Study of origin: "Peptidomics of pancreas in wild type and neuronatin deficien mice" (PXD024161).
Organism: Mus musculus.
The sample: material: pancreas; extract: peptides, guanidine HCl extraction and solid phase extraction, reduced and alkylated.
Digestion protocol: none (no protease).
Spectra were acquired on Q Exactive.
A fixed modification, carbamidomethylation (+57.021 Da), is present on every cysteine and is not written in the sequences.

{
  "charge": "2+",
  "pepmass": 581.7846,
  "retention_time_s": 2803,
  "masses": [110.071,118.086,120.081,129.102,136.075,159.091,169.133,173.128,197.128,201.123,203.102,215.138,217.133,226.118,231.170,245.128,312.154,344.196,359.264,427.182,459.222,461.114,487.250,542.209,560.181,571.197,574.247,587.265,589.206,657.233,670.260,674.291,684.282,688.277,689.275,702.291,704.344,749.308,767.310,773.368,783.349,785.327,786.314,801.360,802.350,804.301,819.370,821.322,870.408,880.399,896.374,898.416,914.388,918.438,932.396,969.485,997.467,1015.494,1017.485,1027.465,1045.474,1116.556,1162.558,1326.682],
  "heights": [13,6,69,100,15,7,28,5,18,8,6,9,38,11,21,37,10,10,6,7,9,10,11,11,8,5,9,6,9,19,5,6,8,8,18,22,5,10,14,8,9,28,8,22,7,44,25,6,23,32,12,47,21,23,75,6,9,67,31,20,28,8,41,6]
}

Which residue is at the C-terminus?
V, valine.

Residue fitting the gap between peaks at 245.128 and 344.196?
gap=99.068; residue=valine (V); residue mass=99.068

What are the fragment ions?
118.086 y(1)
120.081 F immonium
169.133 internal PV-CO
197.128 internal PV
217.133 a(2)
231.170 y(2)
245.128 b(2)
312.154 internal PVD
344.196 b(3)
359.264 y(3)
427.182 internal PVDD
459.222 b(4)
461.114 internal DDDD
542.209 internal PVDDD
574.247 b(5)
657.233 internal PVDDDD
689.275 b(6)
704.344 y(6)
801.360 y(7)-H2O
802.350 y(7)-NH3
804.301 b(7)
819.370 y(7)
914.388 b(8)-H2O
918.438 y(8)
932.396 b(8)
1015.494 y(9)
1017.485 a(9)
1027.465 b(9)-H2O
1045.474 b(9)
1162.558 precursor

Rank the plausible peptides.
  FPVDDDDKIV (confidence 99%)